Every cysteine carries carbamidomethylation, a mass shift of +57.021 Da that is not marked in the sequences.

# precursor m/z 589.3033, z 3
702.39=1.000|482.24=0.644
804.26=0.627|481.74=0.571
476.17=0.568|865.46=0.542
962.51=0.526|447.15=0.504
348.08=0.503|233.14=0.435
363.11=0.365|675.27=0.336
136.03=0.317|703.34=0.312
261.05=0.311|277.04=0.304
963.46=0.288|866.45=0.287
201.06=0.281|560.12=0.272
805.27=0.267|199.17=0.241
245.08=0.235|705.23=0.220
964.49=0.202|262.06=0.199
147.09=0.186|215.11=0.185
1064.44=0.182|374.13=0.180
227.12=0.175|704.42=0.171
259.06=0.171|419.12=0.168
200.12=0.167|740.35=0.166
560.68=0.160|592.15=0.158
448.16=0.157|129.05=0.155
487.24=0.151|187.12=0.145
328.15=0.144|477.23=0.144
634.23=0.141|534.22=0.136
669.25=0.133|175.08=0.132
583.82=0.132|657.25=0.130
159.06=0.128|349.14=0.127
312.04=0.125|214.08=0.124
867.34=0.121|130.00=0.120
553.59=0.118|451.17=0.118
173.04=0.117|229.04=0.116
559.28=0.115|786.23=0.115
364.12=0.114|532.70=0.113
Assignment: M[Oxidation]EAVLDEPYILLTDK - 99%
Formula: C79H128N16O27S
Precursor error: +1.4 ppm
Intensity explained: 62%
Cleavages seen: 12 of 14
Peak assignments:
129.05 y1-H2O
136.03 Imm-Y
147.09 y1
245.08 y2-NH3
259.06 b2-H2O
262.06 y2
277.04 b2
348.08 b3
363.11 y3
364.12 y3 13C
419.12 a4
447.15 b4
448.16 b4 13C
451.17 b8²⁺
476.17 y4
477.23 y4 13C
482.24 y8²⁺
532.70 b9²⁺
560.12 b5
657.25 b6-H2O
675.27 b6
702.39 y6
703.34 y6 13C
804.26 b7
805.27 b7 13C
865.46 y7
866.45 y7 13C
962.51 y8
963.46 y8 13C
1064.44 b9

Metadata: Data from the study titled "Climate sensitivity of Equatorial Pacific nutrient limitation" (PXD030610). Sample details: organism: marine plankton community; material: filtered near-surface seawater particles. Digest: trypsin. Analysis was carried out on Orbitrap Fusion. Fragment tolerance: 0.5 m/z.